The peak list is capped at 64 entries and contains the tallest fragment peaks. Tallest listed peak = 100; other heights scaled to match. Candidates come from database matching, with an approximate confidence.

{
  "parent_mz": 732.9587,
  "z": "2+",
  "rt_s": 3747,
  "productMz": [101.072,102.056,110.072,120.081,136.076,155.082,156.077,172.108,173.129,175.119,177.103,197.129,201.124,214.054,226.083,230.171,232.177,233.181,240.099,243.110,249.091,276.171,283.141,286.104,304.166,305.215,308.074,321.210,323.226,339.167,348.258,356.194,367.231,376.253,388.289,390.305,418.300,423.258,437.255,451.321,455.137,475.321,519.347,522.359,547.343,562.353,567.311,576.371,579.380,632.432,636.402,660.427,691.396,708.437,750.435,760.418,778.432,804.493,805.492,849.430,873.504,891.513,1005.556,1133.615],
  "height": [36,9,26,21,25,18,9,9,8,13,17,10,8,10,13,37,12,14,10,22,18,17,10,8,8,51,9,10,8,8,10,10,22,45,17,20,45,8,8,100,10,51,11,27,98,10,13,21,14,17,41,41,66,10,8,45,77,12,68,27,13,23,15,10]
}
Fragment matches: y1 451.321, y2 522.359, y3 708.437, y4 805.492, b1 418.300, b2 547.343, b3 660.427, a1 390.305, a2 519.347, a3 632.432, Imm-E 102.056, intact tag 305.215
Candidates:
#1 (tmtpro)-LEIPWAK(tmtpro)	99%
Modifications: a TMTpro tag on the N-terminus and a TMTpro tag on K7 | Precursor error: +2.1 ppm | Cleavages seen: 6 of 6 | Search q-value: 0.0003 | Organism: Homo sapiens | Residues the ladder does not order: none

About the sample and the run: This one is from Homo sapiens. Conditions of this sample: strain: PC3; fraction: 18. Enzyme: trypsin. Run on Q Exactive, fragmented with HCD.